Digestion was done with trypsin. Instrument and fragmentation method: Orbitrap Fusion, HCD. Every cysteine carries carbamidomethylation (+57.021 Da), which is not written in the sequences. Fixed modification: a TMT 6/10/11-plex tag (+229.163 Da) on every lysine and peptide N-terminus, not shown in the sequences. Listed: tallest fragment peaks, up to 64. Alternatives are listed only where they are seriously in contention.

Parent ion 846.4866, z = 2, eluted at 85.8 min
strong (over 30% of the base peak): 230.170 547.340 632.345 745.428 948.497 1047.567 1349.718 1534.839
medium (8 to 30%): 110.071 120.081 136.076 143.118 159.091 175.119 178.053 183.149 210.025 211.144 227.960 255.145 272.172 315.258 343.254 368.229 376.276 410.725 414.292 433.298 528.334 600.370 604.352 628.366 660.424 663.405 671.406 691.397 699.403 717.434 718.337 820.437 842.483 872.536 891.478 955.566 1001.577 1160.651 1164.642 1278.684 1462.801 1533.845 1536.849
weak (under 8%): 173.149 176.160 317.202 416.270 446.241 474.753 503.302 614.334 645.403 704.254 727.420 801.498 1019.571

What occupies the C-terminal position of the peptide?
Arginine, symbol R.

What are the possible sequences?
1) IANYEAGVLFLPR	very high, 99%

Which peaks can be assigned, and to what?
230.170 is cleaved tag; 1349.718 is y(12); 948.497 is b(7); 1047.567 is b(8); 255.145 is y(2)-NH3; 315.258 is a(1); 343.254 is b(1); 872.536 is y(8); 175.119 is y(1); 1160.651 is b(9); 120.081 is immonium F; 136.076 is immonium Y; 272.172 is y(2); 1164.642 is y(10); 1278.684 is y(11); 414.292 is b(2); 528.334 is b(3); 1001.577 is y(9); 891.478 is b(6); 691.397 is b(4); 820.437 is b(5); 663.405 is a(4); 368.229 is y(3)-NH3; 801.498 is y(7); 645.403 is y(5); 1019.571 is a(8)

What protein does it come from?
Tyrosyl-DNA phosphodiesterase 1 (Tdp1, Q9VQM4), residues 523 to 535.

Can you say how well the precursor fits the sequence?
The calculated m/z is 846.4877, so the error is -1.3 ppm.